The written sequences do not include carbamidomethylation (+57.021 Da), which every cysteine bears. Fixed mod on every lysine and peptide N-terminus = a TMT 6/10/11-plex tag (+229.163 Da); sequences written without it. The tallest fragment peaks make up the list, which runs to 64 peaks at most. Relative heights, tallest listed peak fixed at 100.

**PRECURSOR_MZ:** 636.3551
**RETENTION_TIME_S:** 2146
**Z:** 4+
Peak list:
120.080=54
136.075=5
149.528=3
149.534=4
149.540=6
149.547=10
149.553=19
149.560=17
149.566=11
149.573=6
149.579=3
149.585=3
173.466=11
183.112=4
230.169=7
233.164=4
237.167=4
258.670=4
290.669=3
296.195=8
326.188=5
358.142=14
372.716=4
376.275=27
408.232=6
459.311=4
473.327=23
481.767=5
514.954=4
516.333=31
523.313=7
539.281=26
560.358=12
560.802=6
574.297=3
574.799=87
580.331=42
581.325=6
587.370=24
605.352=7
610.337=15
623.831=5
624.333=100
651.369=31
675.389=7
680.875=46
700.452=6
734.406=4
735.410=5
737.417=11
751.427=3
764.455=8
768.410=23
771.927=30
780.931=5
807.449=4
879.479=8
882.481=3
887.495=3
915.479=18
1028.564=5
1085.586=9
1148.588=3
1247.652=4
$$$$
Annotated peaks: y1 at 376.275 | y2 at 523.313 | y3 at 580.331 | y3^2+ at 290.669 | y4 at 651.369 | y4^2+ at 326.188 | y5 at 764.455 | b4^2+ at 372.716 | b5^2+ at 408.232 | b6^2+ at 481.767 | b7^2+ at 539.281 | b8 at 1148.588 | b8^2+ at 574.799 | b9 at 1247.652 | b9^2+ at 624.333 | b10^2+ at 680.875 | b11^2+ at 737.417 | b12^2+ at 780.931 | y2-CH4SO at 459.311 | y3-CH4SO at 516.333 | y3-CH4SO^2+ at 258.670 | y4-CH4SO at 587.370 | y5-CH4SO at 700.452 | b12-H2O^2+ at 771.927 | b13-H2O^2+ at 807.449 | imm(F) at 120.080 | imm(Y) at 136.075 | tag ion at 230.169
Peptide matches:
* LTHYAFDAVLLSAFLAGM(+15.99)K	99%
Modifications: oxidation on M18; Formula: C114[13C]8H190N24[15N]2O30S; Mass error: -6.2 ppm; Intensity explained: 66%; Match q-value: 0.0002; From protein: DUF1748-domain-containing protein (CTHT_0017870, G0S2N5); Location: 17-35; Organism: Chaetomium thermophilum
Further peaks fit a co-eluting peptide: FDLYFLGFDSPK/3 at m/z 636.35, with y2 at 473.327 | y3 at 560.358 | b3 at 605.352 | y4 at 675.389 | b4 at 768.410 | y6 at 879.479 | b5 at 915.479 | b6 at 1028.564 | b7 at 1085.586

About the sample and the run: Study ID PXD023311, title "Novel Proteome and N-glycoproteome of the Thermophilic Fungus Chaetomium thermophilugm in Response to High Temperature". The sample derives from Thermochaetoides thermophila. The sample: strain: CGMCC 3.17990; material: mycelium; medium: CCM medium; time: 3 days growth; temperature: 30, 50 and 55 °C mixed in one TMT set; fraction: 15. Proteolysis: trypsin. The instrument in this experiment was Q Exactive Plus; ions were fragmented by HCD.